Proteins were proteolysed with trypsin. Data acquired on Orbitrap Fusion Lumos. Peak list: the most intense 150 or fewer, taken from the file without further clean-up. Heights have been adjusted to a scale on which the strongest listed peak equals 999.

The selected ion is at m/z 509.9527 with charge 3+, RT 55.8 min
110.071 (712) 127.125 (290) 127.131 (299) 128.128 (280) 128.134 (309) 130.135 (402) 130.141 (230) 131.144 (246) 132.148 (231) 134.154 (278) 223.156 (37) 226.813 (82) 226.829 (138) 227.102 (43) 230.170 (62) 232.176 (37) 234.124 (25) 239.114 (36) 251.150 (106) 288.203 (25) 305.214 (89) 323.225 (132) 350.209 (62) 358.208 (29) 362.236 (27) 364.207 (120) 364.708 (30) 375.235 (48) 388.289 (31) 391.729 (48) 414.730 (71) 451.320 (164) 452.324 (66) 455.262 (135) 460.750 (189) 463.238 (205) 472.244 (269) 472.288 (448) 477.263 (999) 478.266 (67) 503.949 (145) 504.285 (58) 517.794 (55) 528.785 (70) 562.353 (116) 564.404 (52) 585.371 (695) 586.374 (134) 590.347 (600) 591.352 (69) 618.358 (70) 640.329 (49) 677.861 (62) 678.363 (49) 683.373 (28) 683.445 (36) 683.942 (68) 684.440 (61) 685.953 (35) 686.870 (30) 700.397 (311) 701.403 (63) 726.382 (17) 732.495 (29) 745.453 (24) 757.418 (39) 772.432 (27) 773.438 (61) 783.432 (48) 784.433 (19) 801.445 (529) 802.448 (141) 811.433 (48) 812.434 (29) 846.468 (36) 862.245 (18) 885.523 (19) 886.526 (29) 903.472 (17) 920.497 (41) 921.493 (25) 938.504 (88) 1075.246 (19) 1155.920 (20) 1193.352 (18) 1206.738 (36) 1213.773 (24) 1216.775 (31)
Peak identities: y2 +IR 288.203, y3 +S 375.235, y4 +P 472.288, y5 +L 585.371, y6 +D 700.397, y7 +T 801.445, y8 +H 938.504, b1 +(+304.21)-G 362.236, b2 +D 477.263, b3 +L 590.347, b4^2 +H 364.207, b5^2 +T 414.730, b6^2 +D 472.244, b7^2 +L 528.785, y3-NH3 358.208, y4-NH3 455.262, y6-NH3 683.373, y7-H2O 783.432, y8-H2O 920.497, y8-H2O^2 460.750, b6-H2O^2 463.238, a3 562.353, precursor-H2O^3 503.949, internal-LH-CO 223.156, internal-HT 239.114, internal-LH 251.150, H immonium 110.071, cleaved tag 305.214, reporter 127.125, reporter 127.131, reporter 128.128, reporter 128.134, reporter 130.135, reporter 130.141, reporter 131.144, reporter 132.148, reporter 134.154, b4^2 13C 364.708, b2 13C 478.266, precursor-H2O^3 13C 504.285, y5 13C 586.374, b3 13C 591.352, y6 13C 701.403, y7-H2O 13C 784.433, y7 13C 802.448, y8-H2O 13C 921.493
Best match: (+304.21)-GDLHTDLPSIR, 0.99
Chemical formula: C60[13C]7H111N17[15N]2O21 | Error: -1.0 ppm | Matched intensity: 82% | Cleavages seen: 9 of 10 | Order not fixed by the main ion series: I10-R11